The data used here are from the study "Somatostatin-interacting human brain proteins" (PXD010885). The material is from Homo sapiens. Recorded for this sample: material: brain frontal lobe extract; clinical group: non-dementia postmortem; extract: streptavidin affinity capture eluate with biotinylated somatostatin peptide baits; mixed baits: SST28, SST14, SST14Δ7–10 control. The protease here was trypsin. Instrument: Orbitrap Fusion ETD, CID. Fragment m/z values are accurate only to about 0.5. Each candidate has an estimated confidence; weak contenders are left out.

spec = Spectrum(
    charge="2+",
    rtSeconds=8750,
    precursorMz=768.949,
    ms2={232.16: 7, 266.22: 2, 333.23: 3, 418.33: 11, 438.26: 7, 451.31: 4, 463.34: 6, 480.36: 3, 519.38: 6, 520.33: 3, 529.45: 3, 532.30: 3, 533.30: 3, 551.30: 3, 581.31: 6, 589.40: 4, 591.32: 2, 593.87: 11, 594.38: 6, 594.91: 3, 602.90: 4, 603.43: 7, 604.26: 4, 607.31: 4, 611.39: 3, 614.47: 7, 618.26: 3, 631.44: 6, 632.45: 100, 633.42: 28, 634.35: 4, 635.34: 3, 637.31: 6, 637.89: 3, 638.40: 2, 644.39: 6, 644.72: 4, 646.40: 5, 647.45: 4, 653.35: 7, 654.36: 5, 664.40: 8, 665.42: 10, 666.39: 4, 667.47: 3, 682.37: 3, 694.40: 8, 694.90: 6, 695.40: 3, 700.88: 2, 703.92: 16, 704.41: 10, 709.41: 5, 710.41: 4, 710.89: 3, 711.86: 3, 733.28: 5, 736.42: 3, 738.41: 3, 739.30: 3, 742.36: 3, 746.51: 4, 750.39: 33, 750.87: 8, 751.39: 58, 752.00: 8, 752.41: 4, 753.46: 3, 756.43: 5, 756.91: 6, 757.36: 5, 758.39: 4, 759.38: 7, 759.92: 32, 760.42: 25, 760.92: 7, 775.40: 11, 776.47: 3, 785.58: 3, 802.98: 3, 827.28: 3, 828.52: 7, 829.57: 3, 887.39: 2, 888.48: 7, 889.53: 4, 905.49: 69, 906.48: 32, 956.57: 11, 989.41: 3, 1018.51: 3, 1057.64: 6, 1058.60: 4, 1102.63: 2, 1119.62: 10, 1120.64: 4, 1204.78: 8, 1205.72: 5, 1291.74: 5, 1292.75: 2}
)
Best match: [iTRAQ8plex]-ITIPVQTFSNL
Match confidence: 0.99
Other possibilities: none
Modifications: an iTRAQ 8-plex tag on the N-terminus; Chemical formula: C64[13C]7H117N16[15N]O20; Explained intensity: 46%; Backbone bonds with an ion: 8 of 10; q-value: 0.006
Matched peaks: 333.23 is y3, 418.33 is b1, 480.36 is y4, 519.38 is b2, 581.31 is y5, 614.47 is b3-H2O, 632.45 is b3, 633.42 is b3 M+1, 709.41 is y6, 759.92 is precursor-H2O++, 828.52 is b5, 829.57 is b5 M+1, 888.48 is y8-NH3, 889.53 is y8-NH3 M+1, 905.49 is y8, 906.48 is y8 M+1, 956.57 is b6, 1018.51 is y9, 1057.64 is b7, 1058.60 is b7 M+1, 1102.63 is y10-NH3, 1119.62 is y10, 1120.64 is y10 M+1, 1204.78 is b8, 1205.72 is b8 M+1, 1291.74 is b9, 1292.75 is b9 M+1